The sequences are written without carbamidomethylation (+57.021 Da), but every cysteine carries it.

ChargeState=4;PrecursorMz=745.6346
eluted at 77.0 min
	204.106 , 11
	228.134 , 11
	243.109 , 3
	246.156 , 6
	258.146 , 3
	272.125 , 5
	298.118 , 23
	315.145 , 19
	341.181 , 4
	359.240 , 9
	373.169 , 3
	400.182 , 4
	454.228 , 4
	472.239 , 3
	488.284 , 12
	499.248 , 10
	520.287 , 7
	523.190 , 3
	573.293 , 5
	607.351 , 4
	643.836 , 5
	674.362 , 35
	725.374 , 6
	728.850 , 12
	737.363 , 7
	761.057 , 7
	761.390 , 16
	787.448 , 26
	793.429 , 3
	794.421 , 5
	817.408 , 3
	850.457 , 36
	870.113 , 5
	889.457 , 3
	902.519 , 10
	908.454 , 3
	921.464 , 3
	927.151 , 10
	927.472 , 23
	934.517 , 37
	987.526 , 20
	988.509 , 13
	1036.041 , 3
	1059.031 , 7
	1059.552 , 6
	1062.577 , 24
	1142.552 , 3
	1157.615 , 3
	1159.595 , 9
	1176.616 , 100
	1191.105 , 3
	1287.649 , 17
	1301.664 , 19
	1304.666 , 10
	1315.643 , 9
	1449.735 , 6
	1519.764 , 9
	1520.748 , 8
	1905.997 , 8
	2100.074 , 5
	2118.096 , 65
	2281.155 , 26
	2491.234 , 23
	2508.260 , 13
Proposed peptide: unidentified

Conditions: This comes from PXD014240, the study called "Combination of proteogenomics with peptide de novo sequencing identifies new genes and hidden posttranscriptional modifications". The sample originates from Sordaria macrospora. Sample conditions: strain: R19027 (wild type); genotype: wild type; genome: PRJNA391581; material: mycelium; time: 7 days; medium: BMM liquid medium; method: trypsin digestion, pH 8. Peptides were produced with trypsin as the protease.